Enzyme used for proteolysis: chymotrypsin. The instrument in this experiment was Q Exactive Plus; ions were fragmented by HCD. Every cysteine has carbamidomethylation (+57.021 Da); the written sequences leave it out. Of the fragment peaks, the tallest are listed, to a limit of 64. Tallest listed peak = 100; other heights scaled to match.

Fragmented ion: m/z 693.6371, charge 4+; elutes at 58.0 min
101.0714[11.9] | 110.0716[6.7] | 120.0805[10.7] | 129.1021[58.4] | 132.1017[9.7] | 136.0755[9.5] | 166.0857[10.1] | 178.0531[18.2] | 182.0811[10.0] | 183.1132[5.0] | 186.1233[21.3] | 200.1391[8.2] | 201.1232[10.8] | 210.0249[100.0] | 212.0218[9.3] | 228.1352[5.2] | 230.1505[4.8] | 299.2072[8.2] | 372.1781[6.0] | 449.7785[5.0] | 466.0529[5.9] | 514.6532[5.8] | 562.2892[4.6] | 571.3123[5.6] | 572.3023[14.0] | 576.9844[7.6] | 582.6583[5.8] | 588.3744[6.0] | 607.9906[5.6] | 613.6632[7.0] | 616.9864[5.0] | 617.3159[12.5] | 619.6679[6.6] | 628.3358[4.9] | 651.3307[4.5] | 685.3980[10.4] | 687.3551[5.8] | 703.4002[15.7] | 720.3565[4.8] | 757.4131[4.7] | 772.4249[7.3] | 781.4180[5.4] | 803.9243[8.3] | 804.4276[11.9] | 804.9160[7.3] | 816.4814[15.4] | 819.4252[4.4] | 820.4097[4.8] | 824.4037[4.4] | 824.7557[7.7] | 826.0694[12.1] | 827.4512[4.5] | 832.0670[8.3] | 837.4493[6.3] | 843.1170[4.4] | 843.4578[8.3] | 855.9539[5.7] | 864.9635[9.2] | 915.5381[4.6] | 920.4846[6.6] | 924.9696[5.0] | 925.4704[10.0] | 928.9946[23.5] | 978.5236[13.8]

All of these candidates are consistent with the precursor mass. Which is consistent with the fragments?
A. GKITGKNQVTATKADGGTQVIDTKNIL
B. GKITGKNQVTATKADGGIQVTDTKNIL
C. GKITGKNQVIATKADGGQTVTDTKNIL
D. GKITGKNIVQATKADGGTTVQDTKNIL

Option A, GKITGKNQVTATKADGGTQVIDTKNIL. The b and y ion matches total 17 for A, 10 for B, 7 for C and 7 for D.

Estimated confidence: confident, 99%
Interpreted peaks:
132.1017  y1
588.3744  y5
703.4002  y6
816.4814  y7
915.5381  y8
687.3551  y13++
837.4493  y16++
772.4249  y22+++
186.1233  b2
299.2072  b3
757.4131  b15++
864.9635  b18++
576.9844  b18+++
928.9946  b19++
619.6679  b19+++
978.5236  b20++
843.1170  b25+++
685.3980  y6-H2O
855.9539  b18-H2O++
920.4846  b19-NH3++
101.0714  imm Q
843.4578  b25+++ iso1